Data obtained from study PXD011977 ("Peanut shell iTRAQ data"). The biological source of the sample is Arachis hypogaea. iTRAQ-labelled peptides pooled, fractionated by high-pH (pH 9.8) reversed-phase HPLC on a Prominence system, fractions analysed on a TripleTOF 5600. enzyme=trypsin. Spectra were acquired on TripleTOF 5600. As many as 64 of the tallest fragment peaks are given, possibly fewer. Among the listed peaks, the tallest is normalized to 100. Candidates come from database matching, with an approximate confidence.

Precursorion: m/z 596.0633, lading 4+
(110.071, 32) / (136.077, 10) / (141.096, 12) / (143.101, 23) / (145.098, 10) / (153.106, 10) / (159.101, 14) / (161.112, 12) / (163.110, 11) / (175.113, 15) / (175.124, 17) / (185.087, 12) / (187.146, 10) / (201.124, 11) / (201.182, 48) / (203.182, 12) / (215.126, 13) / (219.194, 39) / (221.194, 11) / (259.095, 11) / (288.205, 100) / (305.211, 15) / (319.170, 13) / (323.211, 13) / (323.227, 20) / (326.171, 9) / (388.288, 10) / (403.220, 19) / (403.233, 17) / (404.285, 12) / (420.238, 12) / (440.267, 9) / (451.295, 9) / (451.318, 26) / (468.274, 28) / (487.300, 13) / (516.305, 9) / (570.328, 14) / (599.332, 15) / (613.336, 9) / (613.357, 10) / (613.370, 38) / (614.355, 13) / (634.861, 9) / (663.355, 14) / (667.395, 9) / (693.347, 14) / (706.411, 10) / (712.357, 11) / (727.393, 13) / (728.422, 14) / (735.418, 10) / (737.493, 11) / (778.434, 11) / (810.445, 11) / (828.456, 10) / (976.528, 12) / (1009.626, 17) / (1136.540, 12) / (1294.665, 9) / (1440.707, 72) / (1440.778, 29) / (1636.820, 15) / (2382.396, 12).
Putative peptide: [+304.2054]-K[+304.2054]GSEEEGDITNPIN[+0.9840]LR
Conf.: very high
Modifications: an iTRAQ 8-plex tag on the N-terminus, an iTRAQ 8-plex tag on K1 and deamidation on N14
Molecular formula: C87[13C]14H169N27[15N]2O36
Monoisotopic mass: 2380.2695 Da
Explained intensity: 24%
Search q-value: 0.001
Precursor neutral mass: 2380.224 Da
Residues the ladder does not order: K1-E5, D8-I9, T10-N11, L15-R16
Fragment ions:
(110.071, 32) [unknown] / (136.077, 10) [unknown] / (141.096, 12) [unknown] / (143.101, 23) [unknown] / (145.098, 10) [unknown] / (153.106, 10) [unknown] / (159.101, 14) [unknown] / (161.112, 12) [unknown] / (163.110, 11) [unknown] / (175.113, 15) [unknown] / (175.124, 17) [unknown] / (185.087, 12) [unknown] / (187.146, 10) [unknown] / (201.124, 11) [unknown] / (201.182, 48) [unknown] / (203.182, 12) [unknown] / (215.126, 13) [unknown] / (219.194, 39) [unknown] / (221.194, 11) [unknown] / (259.095, 11) [unknown] / (288.205, 100) [y2] / (305.211, 15) [cleaved tag] / (319.170, 13) [unknown] / (323.211, 13) [unknown] / (323.227, 20) [unknown] / (326.171, 9) [internal PIN[+0.9840]] / (388.288, 10) [unknown] / (403.220, 19) [unknown] / (403.233, 17) [y3] / (404.285, 12) [unknown] / (420.238, 12) [unknown] / (440.267, 9) [unknown] / (451.295, 9) [unknown] / (451.318, 26) [unknown] / (468.274, 28) [unknown] / (487.300, 13) [unknown] / (516.305, 9) [y4] / (570.328, 14) [b5++] / (599.332, 15) [unknown] / (613.336, 9) [unknown] / (613.357, 10) [unknown] / (613.370, 38) [y5] / (614.355, 13) [unknown] / (634.861, 9) [b6++] / (663.355, 14) [b7++] / (667.395, 9) [unknown] / (693.347, 14) [unknown] / (706.411, 10) [unknown] / (712.357, 11) [b8-NH3++] / (727.393, 13) [unknown] / (728.422, 14) [unknown] / (735.418, 10) [unknown] / (737.493, 11) [unknown] / (778.434, 11) [unknown] / (810.445, 11) [y7-H2O] / (828.456, 10) [y7] / (976.528, 12) [unknown] / (1009.626, 17) [unknown] / (1136.540, 12) [unknown] / (1294.665, 9) [unknown] / (1440.707, 72) [unknown] / (1440.778, 29) [unknown] / (1636.820, 15) [unknown] / (2382.396, 12) [unknown].